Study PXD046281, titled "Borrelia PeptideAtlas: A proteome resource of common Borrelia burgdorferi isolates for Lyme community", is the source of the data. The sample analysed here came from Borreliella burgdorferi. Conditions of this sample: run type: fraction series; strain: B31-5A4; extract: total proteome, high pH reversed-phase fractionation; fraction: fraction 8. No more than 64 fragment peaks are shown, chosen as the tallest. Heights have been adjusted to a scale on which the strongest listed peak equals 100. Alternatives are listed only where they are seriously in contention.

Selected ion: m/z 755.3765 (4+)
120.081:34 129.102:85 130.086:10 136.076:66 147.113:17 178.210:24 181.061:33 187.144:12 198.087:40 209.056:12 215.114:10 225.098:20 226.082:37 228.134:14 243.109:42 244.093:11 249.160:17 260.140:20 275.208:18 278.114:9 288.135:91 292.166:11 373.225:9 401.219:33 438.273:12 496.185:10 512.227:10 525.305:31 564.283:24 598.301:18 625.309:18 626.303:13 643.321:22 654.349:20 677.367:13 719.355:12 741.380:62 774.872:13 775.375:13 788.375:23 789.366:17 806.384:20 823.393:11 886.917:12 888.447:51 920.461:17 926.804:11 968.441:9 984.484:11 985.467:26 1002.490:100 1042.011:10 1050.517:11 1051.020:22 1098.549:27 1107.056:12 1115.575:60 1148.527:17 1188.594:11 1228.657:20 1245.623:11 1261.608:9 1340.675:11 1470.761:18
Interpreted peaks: none made
Candidate sequences: no reliable match
Precursor neutral mass: 3017.477 Da